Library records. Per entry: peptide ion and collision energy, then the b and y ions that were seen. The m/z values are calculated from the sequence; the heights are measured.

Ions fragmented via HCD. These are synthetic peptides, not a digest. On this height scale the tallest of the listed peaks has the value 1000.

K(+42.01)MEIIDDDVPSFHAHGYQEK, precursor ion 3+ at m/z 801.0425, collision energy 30
[147.113,140](y1) [276.155,50](y2) [302.153,800](b2) [431.196,950](b3) [544.280,210](b4) [567.277,60](y4) [602.281,70](y10^2+) [624.299,230](y5)
[650.807,860](y11^2+) [700.341,380](y12^2+) [757.855,110](y13^2+) [761.358,250](y6) [772.391,40](b6) [815.368,220](y14^2+) [832.395,250](y7) [872.882,350](y15^2+)
[929.424,610](y16^2+) [969.454,200](y8) [985.966,210](y17^2+) [1002.445,40](b8) [1050.487,370](y18^2+) [1116.007,60](y19^2+) [1116.522,230](y9) [1203.554,60](y10)
[1300.607,1000](y11) [1399.675,40](y12)

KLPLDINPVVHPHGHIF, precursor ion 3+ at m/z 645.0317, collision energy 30
[166.086,93](y1) [242.186,442](b2) [279.170,186](y2) [354.185,93](y6^2+) [397.742,47](b7^2+) [416.229,70](y3) [422.714,70](y7^2+) [446.269,47](b8^2+)
[472.248,116](y8^2+) [473.251,116](y4) [567.350,93](b5) [570.309,279](y10^2+) [610.310,163](y5) [613.866,47](b11^2+) [627.331,186](y11^2+) [680.434,47](b6)
[683.873,93](y12^2+) [707.362,1000](y6) [741.386,279](y13^2+) [759.433,47](b14^2+) [794.477,186](b7) [797.928,140](y14^2+) [827.962,256](b15^2+) [844.421,186](y7)
[846.454,744](y15^2+) [902.996,70](y16^2+) [943.490,163](y8) [990.598,23](b9) [1042.558,47](y9) [1089.667,70](b10) [1139.611,326](y10) [1253.654,70](y11)

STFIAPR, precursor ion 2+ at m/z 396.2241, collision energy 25
[175.119,60](y1) [189.087,260](b2) [272.172,110](y2) [302.184,120](y5^2+) [336.155,50](b3) [343.209,730](y3) [456.293,780](y4) [603.361,1000](y5)
[704.409,10](y6)

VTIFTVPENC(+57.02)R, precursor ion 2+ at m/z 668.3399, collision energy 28
[201.123,80](b2) [314.207,40](b3) [338.148,20](y5^2+) [449.193,20](y3) [461.276,30](b4) [511.740,20](y8^2+) [562.324,30](b5) [568.282,10](y9^2+)
[661.392,20](b6) [675.288,1000](y5) [774.356,170](y6) [875.404,320](y7) [1022.472,290](y8) [1135.556,70](y9)

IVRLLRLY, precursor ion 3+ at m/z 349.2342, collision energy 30
[182.081,30](y1) [369.261,20](b3) [376.269,20](b6^2+) [417.271,120](y6^2+) [451.266,20](y3) [466.806,1000](y7^2+) [482.345,20](b4) [564.350,30](y4)
[677.434,80](y5)

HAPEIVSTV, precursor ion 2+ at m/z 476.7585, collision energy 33
[110.071,90](immonium H) [118.086,170](y1) [209.103,650](b2) [218.103,10](b4^2+) [219.134,390](y2) [274.645,20](b5^2+) [306.166,50](y3) [324.179,20](b6^2+)
[367.695,20](b7^2+) [435.199,420](b4) [548.283,1000](b5) [647.351,330](b6) [734.383,80](b7) [835.431,20](b8)